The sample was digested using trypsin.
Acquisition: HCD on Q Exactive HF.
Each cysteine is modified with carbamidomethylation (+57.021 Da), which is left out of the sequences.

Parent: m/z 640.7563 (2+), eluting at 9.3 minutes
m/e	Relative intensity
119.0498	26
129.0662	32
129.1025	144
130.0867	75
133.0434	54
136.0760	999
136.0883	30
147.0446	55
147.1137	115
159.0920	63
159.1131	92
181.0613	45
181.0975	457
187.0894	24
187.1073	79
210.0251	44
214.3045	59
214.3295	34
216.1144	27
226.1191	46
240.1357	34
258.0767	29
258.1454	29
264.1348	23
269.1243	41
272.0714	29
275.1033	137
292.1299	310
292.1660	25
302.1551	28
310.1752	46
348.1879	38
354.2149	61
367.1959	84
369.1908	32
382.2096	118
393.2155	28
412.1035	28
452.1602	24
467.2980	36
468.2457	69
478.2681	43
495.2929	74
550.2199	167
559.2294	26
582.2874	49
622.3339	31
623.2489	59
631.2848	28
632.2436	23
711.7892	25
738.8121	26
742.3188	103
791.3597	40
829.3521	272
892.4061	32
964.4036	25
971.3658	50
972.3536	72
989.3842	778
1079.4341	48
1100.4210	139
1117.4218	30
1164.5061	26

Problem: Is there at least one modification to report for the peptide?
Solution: Modifications to report: none.

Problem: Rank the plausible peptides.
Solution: YQCSCNTGYK
Posterior probability: 0.99

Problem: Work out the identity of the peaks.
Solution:
129.1025 → y1-H2O
130.0867 → y1-NH3
133.0434 → C(cam) immonium
136.0760 → Y immonium
147.1137 → y1
264.1348 → a2
275.1033 → b2-NH3
292.1299 → b2
292.1660 → y2-H2O
310.1752 → y2
367.1959 → y3
452.1602 → b3
468.2457 → y4
550.2199 → y9-H2O²⁺
559.2294 → y9²⁺
582.2874 → y5
632.2436 → parent-NH3²⁺
742.3188 → y6
829.3521 → y7
971.3658 → y8-H2O
972.3536 → y8-NH3
989.3842 → y8
1100.4210 → y9-NH3

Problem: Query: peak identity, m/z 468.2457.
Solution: Ion: y4. m/z: 468.2457. Corresponds to the last 4 residues (TGYK), charge 1+.

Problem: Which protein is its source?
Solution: Fibrillin-1 (fbn1, A0AC58HW06), residues 1218 to 1227.